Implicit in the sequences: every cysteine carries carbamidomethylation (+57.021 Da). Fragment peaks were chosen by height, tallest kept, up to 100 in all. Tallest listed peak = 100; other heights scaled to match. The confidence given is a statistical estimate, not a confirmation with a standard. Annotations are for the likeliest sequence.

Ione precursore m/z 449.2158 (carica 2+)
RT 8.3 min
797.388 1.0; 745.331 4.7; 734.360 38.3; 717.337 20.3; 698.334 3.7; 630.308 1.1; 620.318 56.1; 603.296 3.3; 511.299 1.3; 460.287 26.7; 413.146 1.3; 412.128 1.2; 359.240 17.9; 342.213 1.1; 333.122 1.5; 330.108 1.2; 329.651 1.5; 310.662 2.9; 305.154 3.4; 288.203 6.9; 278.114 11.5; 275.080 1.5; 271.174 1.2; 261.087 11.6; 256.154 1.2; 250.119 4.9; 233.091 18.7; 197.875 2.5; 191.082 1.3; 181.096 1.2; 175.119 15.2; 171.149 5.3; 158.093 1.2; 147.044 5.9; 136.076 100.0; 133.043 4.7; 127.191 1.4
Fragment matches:
133.043: imm(C(cam))
136.076: imm(Y)
158.093: y1-NH3
175.119: y1
250.119: a2
261.087: b2-NH3
271.174: y2-NH3
275.080: int(NC)
278.114: b2
288.203: y2
310.662: y5^2
333.122: int(CTA)
342.213: y3-NH3
359.240: y3
460.287: y4
603.296: y5-NH3
620.318: y5
717.337: y6-NH3
734.360: y6
Matches:
1) YNCTALR (almost certain, 99%)
Error: -0.4 ppm; Backbone bonds with an ion: 6 of 6; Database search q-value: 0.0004

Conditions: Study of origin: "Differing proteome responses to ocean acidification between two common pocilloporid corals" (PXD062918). The analysed material came from Stylophora pistillata. The sample: material: whole body tissue; treatment: seawater pCO2 ~480 ppm (control); time: 62 days; medium: seawater at 28 C; method: Q Exactive HF, label-free. The digesting enzyme was trypsin. Tandem mass spectra were obtained by HCD.